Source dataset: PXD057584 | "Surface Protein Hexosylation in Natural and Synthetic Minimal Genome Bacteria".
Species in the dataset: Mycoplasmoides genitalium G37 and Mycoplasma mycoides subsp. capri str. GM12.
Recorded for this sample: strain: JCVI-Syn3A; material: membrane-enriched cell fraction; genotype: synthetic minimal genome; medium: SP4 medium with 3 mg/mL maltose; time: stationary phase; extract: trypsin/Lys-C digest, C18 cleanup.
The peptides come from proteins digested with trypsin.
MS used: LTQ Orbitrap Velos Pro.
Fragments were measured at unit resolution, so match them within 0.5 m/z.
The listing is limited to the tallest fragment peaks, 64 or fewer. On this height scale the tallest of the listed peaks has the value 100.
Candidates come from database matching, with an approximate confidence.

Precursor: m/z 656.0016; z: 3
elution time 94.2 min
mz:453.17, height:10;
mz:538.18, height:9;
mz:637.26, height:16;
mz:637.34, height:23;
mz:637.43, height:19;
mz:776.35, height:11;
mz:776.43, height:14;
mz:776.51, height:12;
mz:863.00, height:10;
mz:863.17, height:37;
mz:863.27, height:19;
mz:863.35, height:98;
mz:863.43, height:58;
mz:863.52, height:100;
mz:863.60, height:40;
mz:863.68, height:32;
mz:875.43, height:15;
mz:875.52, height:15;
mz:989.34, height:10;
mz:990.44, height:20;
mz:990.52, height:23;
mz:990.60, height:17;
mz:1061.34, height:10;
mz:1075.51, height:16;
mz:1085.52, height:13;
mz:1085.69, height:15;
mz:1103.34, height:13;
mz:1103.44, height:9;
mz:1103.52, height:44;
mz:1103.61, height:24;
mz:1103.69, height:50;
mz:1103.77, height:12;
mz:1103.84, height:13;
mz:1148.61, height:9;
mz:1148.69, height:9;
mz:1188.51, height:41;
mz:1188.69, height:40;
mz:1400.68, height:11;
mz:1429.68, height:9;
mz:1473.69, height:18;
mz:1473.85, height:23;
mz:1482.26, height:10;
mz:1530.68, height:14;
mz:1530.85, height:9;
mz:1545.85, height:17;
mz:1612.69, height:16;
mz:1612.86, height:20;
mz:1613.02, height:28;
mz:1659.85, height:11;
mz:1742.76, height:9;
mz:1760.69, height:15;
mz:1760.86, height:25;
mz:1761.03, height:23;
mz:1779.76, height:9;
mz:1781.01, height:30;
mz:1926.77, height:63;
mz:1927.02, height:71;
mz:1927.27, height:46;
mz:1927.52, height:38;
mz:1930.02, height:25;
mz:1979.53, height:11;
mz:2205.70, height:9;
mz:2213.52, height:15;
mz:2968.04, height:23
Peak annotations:
y3 +YDR 453.17
y5 +AL 637.34
y7 +PE 863.52
b9 990.52
b10 +I 1103.69
b13 +PEA 1400.68
b10-H2O 1085.69
b15-NH3 1659.85
ID: IATANYIENIPEALYDR
Confidence: tentative